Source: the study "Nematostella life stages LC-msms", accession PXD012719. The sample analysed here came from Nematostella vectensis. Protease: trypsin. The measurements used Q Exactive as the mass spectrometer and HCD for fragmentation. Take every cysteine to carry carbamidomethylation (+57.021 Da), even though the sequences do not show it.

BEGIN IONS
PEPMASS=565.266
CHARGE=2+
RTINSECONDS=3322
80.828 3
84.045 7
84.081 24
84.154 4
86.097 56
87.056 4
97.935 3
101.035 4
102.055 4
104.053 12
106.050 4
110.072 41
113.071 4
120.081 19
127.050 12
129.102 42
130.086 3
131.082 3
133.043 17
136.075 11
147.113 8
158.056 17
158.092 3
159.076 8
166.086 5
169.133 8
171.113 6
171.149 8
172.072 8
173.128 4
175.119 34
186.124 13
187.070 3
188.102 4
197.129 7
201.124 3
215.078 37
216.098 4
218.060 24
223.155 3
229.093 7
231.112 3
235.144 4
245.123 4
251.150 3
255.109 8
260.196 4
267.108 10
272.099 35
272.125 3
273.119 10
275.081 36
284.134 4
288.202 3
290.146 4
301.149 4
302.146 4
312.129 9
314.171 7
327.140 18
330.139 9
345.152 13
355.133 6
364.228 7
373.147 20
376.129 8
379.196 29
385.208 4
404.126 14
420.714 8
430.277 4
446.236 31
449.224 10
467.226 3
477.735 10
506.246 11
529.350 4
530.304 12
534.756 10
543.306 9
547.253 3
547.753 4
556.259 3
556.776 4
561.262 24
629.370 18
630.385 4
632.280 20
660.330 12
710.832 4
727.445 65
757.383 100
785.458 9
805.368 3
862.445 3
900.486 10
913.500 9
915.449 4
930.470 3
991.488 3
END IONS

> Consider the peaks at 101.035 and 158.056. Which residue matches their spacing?
The match is glycine (G): gap 57.021, residue mass 57.021.

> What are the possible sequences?
[+43.0058]-GGGGTPVDGVDR
Reliability: fairly confident, 90%
Other contenders: none

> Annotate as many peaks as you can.
101.035 [b1], 158.056 [b2], 158.092 [y1-17], 172.072 [int. GGG], 175.119 [y1], 215.078 [b3], 216.098 [int. GGT], 272.099 [b4], 272.125 [int. VDG], 273.119 [y2-17], 290.146 [y2], 345.152 [a5], 355.133 [b5-18], 373.147 [b5], 379.196 [y7^2], 420.714 [y8-18^2], 446.236 [y4], 449.224 [y9-18^2], 477.735 [y10-18^2], 506.246 [y11-18^2], 556.259 [precursor-18^2], 561.262 [y5], 660.330 [y6], 757.383 [y7], 915.449 [y9]

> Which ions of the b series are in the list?
b1, b2, b3, b4 and b5.

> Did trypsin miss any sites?
No missed cleavages.

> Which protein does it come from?
Phospholipase A2-like central domain-containing protein (NEMVEDRAFT_v1g39271, A7RYD7), residues 27 to 38.